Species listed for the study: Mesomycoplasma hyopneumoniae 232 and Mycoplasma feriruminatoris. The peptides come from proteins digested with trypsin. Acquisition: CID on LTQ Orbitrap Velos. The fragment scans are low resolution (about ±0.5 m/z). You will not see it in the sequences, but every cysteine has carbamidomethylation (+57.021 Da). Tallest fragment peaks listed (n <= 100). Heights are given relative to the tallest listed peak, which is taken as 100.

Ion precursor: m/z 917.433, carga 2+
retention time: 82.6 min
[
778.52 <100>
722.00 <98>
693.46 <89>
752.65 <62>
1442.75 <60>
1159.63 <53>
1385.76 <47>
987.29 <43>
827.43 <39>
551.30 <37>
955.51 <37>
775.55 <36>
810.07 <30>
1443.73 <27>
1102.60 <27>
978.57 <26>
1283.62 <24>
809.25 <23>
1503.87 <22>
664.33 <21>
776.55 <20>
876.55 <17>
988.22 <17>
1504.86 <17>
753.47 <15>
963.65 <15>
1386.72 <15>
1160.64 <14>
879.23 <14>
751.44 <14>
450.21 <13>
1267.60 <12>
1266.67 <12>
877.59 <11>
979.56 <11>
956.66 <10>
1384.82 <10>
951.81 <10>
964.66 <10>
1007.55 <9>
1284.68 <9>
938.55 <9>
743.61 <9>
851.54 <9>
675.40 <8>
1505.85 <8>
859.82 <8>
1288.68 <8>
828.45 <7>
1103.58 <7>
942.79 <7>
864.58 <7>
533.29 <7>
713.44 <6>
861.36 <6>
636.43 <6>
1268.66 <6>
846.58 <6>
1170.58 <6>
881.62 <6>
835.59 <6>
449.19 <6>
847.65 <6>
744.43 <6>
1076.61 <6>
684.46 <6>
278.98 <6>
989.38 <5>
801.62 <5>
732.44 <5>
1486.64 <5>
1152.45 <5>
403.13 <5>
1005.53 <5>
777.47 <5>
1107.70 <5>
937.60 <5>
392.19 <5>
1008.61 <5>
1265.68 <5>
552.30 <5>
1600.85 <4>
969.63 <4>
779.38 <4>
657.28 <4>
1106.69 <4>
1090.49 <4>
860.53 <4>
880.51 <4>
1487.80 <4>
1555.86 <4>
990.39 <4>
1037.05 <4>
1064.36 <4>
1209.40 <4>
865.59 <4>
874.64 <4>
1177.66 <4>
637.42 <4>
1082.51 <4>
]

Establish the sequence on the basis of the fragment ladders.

The uncharged mass of the precursor at m/z 917.433 (2+) is 1832.851 Da.

In the y series, reading runs from the C-terminus and begins at water plus a proton (19.018):
y? 450.21: +431.19 = a gap, left open
y? 551.30: +101.09 = T
y? 664.33: +113.03 = L/I
y? 827.43: +163.10 = Y
y? 955.51: +128.08 = K/Q
y? 1102.60: +147.09 = F
y? 1159.63: +57.03 = G
y? 1288.68: +129.05 = E
y? 1385.76: +97.08 = P
y? 1442.75: +56.99 = G
y? 1555.86: +113.11 = L/I
Difference between MH+ and the last y ion: 278.00 = a gap consistent with D + Y, or F + M, or M + M(+15.99)

The b-ion series, read from the N-terminus, with a start of 1.007 (one proton):
b? 392.19: +391.18 = a gap, left open
b? 449.19: +57.00 = G
b? 675.40: +226.21 = a gap consistent with E + P, or L/I + L/I
b? 732.44: +57.04 = G
b? 1007.55: +275.11 = a gap consistent with C(+57.02) + D, or F + K/Q, or K/Q + M(+15.99)
b? 1170.58: +163.03 = Y
b? 1283.62: +113.04 = L/I
b? 1384.82: +101.20 = T
b? 1600.85: +216.03 = a gap consistent with D + T, or E + S
Subtract the last b ion from the whole peptide (MH+, less water): 215.00 = a gap consistent with K/Q + S, or N + T

Result: [278.00 Da]LGPEGF(K/Q)YLT[216.03 Da][215.00 Da], incomplete where a mass is shown. Leu and Ile weigh the same, so both are written L.

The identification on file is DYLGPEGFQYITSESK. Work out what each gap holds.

DY weighs 278.090, for the gap of 278.00.
SE weighs 216.075, for the gap of 216.03.
SK weighs 215.127, for the gap of 215.00.
Its calculated mass is 1832.847 Da, and the precursor gives 1832.851.

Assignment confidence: very high, 99%
Interpreted peaks:
392.19 → b3
449.19 → b4
450.21 → y4
533.29 → y5-18
551.30 → y5
552.30 → y5 isotope
657.28 → b6-18
664.33 → y6
675.40 → b6
693.46 → y12^2+
722.00 → y13^2+
732.44 → b7
778.52 → y14^2+
827.43 → y7
828.45 → y7 isotope
861.36 → b8-18
938.55 → y8-17
955.51 → y8
956.66 → y8 isotope
1007.55 → b9
1008.61 → b9 isotope
1102.60 → y9
1103.58 → y9 isotope
1152.45 → b10-18
1159.63 → y10
1160.64 → y10 isotope
1170.58 → b10
1265.68 → b11-18
1266.67 → b11-17
1267.60 → b11-17 isotope
1283.62 → b11
1284.68 → b11 isotope
1288.68 → y11
1384.82 → b12
1385.76 → y12
1386.72 → y12 isotope
1442.75 → y13
1443.73 → y13 isotope
1555.86 → y14
1600.85 → b14